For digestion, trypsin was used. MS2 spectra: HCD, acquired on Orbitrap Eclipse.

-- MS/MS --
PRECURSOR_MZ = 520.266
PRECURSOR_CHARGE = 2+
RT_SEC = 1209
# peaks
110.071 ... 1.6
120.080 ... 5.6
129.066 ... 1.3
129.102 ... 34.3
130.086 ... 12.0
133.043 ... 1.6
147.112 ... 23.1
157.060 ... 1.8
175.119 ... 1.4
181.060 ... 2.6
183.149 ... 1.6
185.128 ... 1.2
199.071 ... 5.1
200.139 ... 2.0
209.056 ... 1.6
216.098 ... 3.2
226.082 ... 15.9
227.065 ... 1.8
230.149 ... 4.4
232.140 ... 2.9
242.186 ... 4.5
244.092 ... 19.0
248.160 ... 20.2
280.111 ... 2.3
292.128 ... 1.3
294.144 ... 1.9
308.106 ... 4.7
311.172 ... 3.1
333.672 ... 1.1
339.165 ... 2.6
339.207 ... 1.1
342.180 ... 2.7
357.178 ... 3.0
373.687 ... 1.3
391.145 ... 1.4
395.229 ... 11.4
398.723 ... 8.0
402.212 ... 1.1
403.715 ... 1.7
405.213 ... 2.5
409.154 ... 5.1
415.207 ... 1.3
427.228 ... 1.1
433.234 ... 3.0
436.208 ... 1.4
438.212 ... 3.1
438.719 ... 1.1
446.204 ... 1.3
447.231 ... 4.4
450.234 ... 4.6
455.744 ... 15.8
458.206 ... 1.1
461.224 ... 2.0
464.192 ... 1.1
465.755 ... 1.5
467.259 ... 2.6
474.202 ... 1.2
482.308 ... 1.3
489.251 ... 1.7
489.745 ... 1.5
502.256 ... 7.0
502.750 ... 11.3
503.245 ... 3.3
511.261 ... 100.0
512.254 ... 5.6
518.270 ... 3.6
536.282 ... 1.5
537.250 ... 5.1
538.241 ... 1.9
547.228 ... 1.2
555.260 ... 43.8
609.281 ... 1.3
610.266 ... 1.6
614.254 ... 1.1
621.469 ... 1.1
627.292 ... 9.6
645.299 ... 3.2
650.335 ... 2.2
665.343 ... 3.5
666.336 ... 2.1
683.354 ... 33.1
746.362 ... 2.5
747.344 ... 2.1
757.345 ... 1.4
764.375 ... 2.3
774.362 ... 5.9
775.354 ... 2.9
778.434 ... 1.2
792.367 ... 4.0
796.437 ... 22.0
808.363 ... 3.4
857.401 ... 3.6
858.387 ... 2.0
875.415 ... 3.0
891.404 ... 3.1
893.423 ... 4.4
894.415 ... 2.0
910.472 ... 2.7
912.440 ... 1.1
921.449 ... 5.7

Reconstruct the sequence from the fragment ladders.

From precursor m/z 520.266 and charge 2+, the neutral mass comes to 1038.517 Da.

y series, C-terminal residue first, counted from water plus a proton (19.018):
y1 147.112: +128.094 = K
y2 248.160: +101.048 = T
y3 395.229: +147.069 = F
y4 555.260: +160.031 = C(+57.02)
y5 683.354: +128.094 = K
y6 796.437: +113.083 = L/I
y7 910.472: +114.035 = N
How far from the last y ion to MH+? 129.05 = E

For the b series, read from the N-terminus and start from a proton (1.007):
b2 244.092: +243.085 = a gap consistent with D + Q, or E + N, or G + W
b3 357.178: +113.086 = L/I
b5 645.299: +288.121 = a gap consistent with C(+57.02) + K
b6 792.367: +147.068 = F
b7 893.423: +101.056 = T
From the final b ion to the full peptide (MH+, water subtracted): 128.09 = K

The peptide comes out as ENLKC[+57.0215]FTK, calculated mass 1038.517 Da. Caveat: nothing in these steps tells L from I.

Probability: 99%
Marked peaks: F immonium at 120.08, y1-H2O at 129.10, y1-NH3 at 130.09, C(cam) immonium at 133.04, y1 at 147.11, a2 at 216.10, b2-H2O at 226.08, b2-NH3 at 227.07, y2-H2O at 230.15, int LK at 242.19, b2 at 244.09, y2 at 248.16, int C[+57.0215]F-CO at 280.11, int C[+57.0215]F at 308.11, b3-H2O at 339.17, y5++ at 342.18, b3 at 357.18, int C[+57.0215]FT-H2O at 391.15, y3 at 395.23, y6++ at 398.72, int C[+57.0215]FT at 409.15, b7-H2O++ at 438.21, y7-NH3++ at 447.23, y7++ at 455.74, b4-H2O at 467.26, precursor-H2O++ at 511.26, y4-H2O at 537.25, y4 at 555.26, b5-H2O at 627.29, b5 at 645.30, y5-H2O at 665.34, y5 at 683.35, a6 at 764.38, b6-H2O at 774.36, y6-H2O at 778.43, b6 at 792.37, y6 at 796.44, b7-H2O at 875.42, b7 at 893.42, y7 at 910.47